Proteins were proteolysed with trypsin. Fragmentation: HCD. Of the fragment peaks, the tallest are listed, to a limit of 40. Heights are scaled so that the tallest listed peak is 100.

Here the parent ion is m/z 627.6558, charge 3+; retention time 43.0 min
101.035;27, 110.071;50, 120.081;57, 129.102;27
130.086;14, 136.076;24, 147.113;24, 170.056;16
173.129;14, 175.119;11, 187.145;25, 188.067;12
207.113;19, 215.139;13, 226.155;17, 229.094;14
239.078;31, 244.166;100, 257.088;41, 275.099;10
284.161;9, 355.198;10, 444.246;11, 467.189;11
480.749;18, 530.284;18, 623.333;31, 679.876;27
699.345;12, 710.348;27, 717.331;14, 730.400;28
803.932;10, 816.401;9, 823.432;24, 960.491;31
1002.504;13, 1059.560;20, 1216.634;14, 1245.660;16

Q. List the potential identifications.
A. (carb)-GSSFTLSVVHLHEAEPK, 90%

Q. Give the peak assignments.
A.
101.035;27 b1+, 110.071;50 imm. H, 120.081;57 imm. F, 129.102;27 y1-H2O+
130.086;14 y1-NH3+, 136.076;24 unknown, 147.113;24 y1+, 170.056;16 b2-H2O+
173.129;14 unknown, 175.119;11 unknown, 187.145;25 int TL-CO, 188.067;12 b2+
207.113;19 unknown, 215.139;13 int TL, 226.155;17 y2-H2O+, 229.094;14 unknown
239.078;31 unknown, 244.166;100 y2+, 257.088;41 b3-H2O+, 275.099;10 b3+
284.161;9 unknown, 355.198;10 y3-H2O+, 444.246;11 y4+, 467.189;11 int HEAE
480.749;18 y8++, 530.284;18 y9++, 623.333;31 y11++, 679.876;27 y12++
699.345;12 unknown, 710.348;27 y6+, 717.331;14 unknown, 730.400;28 y13++
803.932;10 y14++, 816.401;9 unknown, 823.432;24 y7+, 960.491;31 y8+
1002.504;13 unknown, 1059.560;20 y9+, 1216.634;14 unknown, 1245.660;16 y11+

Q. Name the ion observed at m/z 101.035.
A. m/z 101.035, ion b1+, the first residue (G), charge 1+.

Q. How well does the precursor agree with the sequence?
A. The deviation from the calculated m/z of 627.6549 is +1.5 ppm.

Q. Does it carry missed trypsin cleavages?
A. Missed sites: 0.